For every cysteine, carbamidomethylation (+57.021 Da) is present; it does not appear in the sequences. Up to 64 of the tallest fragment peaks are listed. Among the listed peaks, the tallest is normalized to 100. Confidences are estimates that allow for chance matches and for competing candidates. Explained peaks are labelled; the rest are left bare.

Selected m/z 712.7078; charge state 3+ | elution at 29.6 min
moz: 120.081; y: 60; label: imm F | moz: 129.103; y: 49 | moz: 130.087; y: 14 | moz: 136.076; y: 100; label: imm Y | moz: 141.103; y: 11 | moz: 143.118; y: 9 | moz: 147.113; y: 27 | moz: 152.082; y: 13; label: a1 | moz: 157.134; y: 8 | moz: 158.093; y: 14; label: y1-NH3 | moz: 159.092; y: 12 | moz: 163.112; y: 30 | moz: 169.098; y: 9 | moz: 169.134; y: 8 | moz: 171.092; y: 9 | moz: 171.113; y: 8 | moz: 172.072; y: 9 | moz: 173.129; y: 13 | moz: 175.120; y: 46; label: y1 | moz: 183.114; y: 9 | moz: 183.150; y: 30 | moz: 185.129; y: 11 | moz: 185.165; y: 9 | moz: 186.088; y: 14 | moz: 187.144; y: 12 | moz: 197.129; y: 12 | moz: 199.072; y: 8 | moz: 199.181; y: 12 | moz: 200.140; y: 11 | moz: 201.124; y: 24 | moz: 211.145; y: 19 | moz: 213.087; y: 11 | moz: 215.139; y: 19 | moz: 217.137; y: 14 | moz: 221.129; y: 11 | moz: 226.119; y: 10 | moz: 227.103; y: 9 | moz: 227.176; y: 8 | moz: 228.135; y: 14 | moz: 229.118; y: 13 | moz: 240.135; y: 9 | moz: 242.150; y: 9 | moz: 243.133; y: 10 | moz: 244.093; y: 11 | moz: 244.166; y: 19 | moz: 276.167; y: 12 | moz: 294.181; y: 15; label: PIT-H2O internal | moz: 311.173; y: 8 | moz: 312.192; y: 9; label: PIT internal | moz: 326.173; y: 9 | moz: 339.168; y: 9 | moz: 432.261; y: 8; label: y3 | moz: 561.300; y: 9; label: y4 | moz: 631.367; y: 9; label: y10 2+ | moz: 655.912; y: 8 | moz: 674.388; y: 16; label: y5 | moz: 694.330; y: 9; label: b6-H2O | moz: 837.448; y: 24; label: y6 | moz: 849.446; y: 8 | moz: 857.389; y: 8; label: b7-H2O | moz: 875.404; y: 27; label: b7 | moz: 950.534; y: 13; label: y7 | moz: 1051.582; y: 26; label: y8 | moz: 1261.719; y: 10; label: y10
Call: (+42.01)-HSQFIGYPITLYLEKER - about even, 40%; (+42.01)-HSQFLGYPITLYLEKER - about even, 40%; something else - less likely, 20%
Mass alone cannot separate the I and L versions.

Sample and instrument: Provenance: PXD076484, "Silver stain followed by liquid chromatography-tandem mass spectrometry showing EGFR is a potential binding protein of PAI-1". Source species: Homo sapiens. The proteins had been digested by trypsin. Spectra were recorded on Q Exactive Plus using HCD fragmentation.